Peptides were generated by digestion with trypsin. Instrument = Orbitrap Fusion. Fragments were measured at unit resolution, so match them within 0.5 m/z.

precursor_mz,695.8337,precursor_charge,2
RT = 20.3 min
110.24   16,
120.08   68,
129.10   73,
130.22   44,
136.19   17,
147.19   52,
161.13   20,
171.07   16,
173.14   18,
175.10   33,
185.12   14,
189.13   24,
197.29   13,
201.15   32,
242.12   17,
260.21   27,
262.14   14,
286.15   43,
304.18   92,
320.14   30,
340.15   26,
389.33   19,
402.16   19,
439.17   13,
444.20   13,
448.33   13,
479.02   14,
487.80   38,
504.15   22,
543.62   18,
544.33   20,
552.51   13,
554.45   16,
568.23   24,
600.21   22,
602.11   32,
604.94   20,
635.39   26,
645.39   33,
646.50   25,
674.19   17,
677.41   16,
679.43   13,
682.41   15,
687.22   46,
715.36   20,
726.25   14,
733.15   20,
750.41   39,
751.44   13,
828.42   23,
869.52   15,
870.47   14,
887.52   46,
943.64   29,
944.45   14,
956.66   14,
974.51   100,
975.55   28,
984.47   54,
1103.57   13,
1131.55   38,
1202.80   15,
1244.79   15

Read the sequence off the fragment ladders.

At charge 2+, a precursor m/z of 695.8337 gives a neutral mass of 1389.653 Da.

y fragments, read from the C-terminus, starting with one water and one proton (19.018):
y1 147.19: +128.17 = K/Q
y2 260.21: +113.02 = L/I
y? 635.39: +375.18 = a stretch of undetermined residues
y? 750.41: +115.02 = D
y? 887.52: +137.11 = H
y? 974.51: +86.99 = S
Step from the final y ion to the whole peptide (MH+): 416.15 = a stretch of undetermined residues

Here is the b series, read from the N-terminus and starting from a proton (1.007):
b2 189.13: +188.12 = a gap that fits G + M, or S + T (order open)
b3 304.18: +115.05 = D
b5 504.15: +199.97 = a gap that fits A + E, or L/I + S, or T + V (order open)
b? 984.47: +480.32 = a stretch of undetermined residues
b? 1131.55: +147.08 = F
Between the last b ion and the whole peptide (MH+ - H2O): 241.10 = a gap that fits K/Q + L/I (order open)

Across the two ladders, b 304.18 to the complement of y 974.51: 112.98 = L/I
Across the two ladders, b 984.47 to the complement of y 635.39: 228.19 = a gap that fits D + L/I, or E + V, or M + P, or N + N (order open)

From these steps alone: [188.12]DLSHD[228.19]FL(K/Q). L stands for leucine or isoleucine, which have the same mass.

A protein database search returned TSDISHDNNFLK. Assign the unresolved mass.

188.12 Da is TS, whose residues add up to 188.080.
228.19 Da is NN, whose residues add up to 228.086.
Peptide mass: 1389.652 Da (calculated).

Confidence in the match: 0.99
Peak assignments:
- 110.24: imm H
- 120.08: imm F
- 129.10: y1-H2O
- 147.19: y1
- 161.13: a2
- 171.07: b2-H2O
- 189.13: b2
- 260.21: y2
- 286.15: b3-H2O
- 304.18: b3
- 389.33: y3-H2O or a4
- 444.20: y7++
- 487.80: y8++
- 504.15: b5
- 544.33: y9++
- 602.11: y10++
- 635.39: y5
- 645.39: y11++
- 687.22: precursor-H2O++
- 750.41: y6
- 751.44: y6 13C
- 869.52: y7-H2O
- 887.52: y7
- 974.51: y8
- 975.55: y8 13C
- 984.47: b9
- 1103.57: a10
- 1131.55: b10